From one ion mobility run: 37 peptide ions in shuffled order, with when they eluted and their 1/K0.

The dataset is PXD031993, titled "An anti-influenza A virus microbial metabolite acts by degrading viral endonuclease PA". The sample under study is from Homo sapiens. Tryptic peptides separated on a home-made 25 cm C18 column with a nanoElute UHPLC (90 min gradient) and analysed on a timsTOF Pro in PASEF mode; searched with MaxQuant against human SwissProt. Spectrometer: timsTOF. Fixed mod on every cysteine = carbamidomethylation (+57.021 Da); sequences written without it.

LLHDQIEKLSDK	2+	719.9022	28.5	1.033
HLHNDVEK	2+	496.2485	3.0	0.847
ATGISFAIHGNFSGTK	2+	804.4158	43.5	1.104
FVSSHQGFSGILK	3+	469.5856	36.7	0.790
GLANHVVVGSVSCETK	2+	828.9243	24.4	1.078
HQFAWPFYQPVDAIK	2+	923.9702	69.5	1.149
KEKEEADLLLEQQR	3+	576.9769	23.8	0.830
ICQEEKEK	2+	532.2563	3.0	0.872
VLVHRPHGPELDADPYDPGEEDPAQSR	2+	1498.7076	30.8	1.354
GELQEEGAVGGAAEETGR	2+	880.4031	22.6	1.079
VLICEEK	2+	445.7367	16.1	0.819
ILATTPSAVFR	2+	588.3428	46.5	0.909
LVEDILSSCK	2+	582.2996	39.8	0.912
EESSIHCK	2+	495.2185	4.7	0.813
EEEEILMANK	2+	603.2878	28.7	0.912
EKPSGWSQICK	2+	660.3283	25.0	0.965
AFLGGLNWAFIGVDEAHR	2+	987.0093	81.6	1.265
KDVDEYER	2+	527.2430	7.3	0.871
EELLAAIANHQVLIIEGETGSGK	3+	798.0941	76.4	0.962
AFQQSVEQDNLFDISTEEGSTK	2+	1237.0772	59.7	1.298
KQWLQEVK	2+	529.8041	20.9	0.877
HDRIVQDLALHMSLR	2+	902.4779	50.4	1.199
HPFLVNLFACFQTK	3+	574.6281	79.8	0.858
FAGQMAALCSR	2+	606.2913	31.9	0.917
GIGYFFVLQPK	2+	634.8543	76.0	0.973
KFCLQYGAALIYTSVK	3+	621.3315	65.6	0.912
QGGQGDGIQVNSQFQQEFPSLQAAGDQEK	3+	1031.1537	59.7	1.046
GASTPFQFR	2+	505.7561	38.1	0.836
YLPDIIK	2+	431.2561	45.4	0.808
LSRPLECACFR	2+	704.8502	26.6	1.002
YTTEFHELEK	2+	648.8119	23.2	0.970
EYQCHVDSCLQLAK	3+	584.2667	28.4	0.851
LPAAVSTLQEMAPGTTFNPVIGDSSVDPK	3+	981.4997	78.7	1.033
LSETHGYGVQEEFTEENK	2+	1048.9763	28.8	1.167
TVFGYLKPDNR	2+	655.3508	34.9	0.992
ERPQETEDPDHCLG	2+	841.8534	12.3	1.022
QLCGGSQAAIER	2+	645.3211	14.5	0.946